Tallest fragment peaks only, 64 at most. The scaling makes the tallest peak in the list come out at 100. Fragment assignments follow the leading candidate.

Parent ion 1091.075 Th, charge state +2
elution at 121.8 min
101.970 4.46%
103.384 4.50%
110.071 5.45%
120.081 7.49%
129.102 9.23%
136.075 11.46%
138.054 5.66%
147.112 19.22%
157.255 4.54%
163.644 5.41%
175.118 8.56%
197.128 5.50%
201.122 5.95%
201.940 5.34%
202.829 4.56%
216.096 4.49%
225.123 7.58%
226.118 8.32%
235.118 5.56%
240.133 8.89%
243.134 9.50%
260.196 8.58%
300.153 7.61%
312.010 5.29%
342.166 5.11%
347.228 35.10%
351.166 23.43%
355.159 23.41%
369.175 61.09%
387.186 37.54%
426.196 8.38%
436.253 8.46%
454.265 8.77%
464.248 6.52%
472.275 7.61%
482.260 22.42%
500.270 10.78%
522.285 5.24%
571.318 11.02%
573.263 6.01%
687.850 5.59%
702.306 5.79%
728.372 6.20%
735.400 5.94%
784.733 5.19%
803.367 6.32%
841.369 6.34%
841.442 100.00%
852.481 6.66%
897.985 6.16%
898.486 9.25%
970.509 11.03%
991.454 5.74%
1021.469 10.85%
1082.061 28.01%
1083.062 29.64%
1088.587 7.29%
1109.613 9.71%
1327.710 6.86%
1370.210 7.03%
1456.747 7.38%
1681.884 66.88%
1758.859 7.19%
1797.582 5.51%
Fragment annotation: y14²⁺ 841.442, y14 1681.884, b4-H2O 369.175, b4 387.186, y3 347.228, p-H2O²⁺ 1082.061, PQE internal 355.159, b5-H2O 482.260, y1 147.112, immonium Y 136.075, b5 500.270, y9 1109.613, b2 243.134, y15²⁺ 13C 898.486, y1-H2O 129.102, y2 260.196, PQEA internal 426.196, PQ internal 226.118, a5 472.275, b3 300.153, b2-H2O 225.123, immonium F 120.081, y11 1327.710, y7 852.481, y15²⁺ 897.985, PQEAF internal 573.263, SL internal 201.122, PQEAFE internal 702.306
Top hit: ELGSLPQEAFEKYQTLSLK (prob. 0.99)
Mods: none
Monoisotopic mass: 2180.1365 Da
Share of listed intensity explained: 67%
Bonds covered: 10 of 18
Protein match: Structural maintenance of chromosomes protein 3 (SMC3, Q9UQE7)
Species: Homo sapiens
Measured neutral mass: 2180.135 Da
Residues the ladder does not order: E1-L2, P6-E8, A9-F10, E11-K12, Y13-L16

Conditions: Source species: Homo sapiens. Conditions of this sample: method: strong cation exchange fractionation; extract: strong cation exchange peptide fraction; fraction: SCX fraction X. The protein sample was treated with trypsin for digestion. The technique used to fragment the peptides was HCD.